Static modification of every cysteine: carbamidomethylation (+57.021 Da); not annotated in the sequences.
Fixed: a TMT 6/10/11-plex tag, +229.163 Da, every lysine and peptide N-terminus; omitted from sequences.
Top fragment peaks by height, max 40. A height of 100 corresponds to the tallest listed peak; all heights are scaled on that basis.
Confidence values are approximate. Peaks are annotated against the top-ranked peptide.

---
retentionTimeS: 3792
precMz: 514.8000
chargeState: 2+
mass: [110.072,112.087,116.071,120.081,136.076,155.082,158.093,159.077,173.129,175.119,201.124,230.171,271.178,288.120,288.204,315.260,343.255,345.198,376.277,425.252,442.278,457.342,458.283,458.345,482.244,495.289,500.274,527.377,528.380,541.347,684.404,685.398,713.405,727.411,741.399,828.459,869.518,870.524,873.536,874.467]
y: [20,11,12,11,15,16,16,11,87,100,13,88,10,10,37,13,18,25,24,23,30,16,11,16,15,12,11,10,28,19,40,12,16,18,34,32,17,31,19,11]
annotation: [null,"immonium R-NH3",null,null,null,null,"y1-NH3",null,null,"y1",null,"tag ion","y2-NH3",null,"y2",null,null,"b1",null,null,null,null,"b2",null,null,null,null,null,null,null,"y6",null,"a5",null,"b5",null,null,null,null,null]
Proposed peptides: {"DIGPEIR": 0.90}
Calculated monoisotopic mass: 1027.5865 Da | Source protein: Essential nuclear protein 1 (ENP1, P38333) | Neutral mass: 1027.585 Da

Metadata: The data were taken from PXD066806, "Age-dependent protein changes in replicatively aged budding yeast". The sample was sourced from Saccharomyces cerevisiae. The sample: strain: BY4743 (diploid); material: isolated nuclei. The digesting enzyme was trypsin. Acquisition instrument: Q Exactive.